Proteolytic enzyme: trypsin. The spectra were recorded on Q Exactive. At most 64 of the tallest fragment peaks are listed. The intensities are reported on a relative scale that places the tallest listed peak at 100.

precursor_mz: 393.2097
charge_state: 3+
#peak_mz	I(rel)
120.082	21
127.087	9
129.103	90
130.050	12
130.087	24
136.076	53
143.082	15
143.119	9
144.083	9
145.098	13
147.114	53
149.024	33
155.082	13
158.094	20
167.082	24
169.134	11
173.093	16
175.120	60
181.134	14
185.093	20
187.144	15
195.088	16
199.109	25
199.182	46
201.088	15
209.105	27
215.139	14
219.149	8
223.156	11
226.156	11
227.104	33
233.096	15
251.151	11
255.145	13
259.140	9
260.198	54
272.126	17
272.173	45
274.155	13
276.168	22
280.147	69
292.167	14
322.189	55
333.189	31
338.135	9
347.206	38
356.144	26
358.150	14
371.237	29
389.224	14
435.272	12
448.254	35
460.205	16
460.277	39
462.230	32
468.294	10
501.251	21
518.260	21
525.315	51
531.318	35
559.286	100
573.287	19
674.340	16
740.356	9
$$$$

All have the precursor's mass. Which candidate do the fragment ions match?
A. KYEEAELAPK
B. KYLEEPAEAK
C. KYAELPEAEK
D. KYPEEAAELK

It is D, KYPEEAAELK. Series b and y, matched ions: 2 for A, 2 for B, 3 for C and 7 for D.

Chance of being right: 99%
Explained peaks:
* 129.103 = y1-H2O
* 130.087 = y1-NH3
* 136.076 = Imm-Y
* 147.114 = y1
* 260.198 = y2
* 274.155 = b2-H2O
* 292.167 = b2
* 389.224 = b3
* 460.277 = y4
* 518.260 = b4
* 531.318 = y5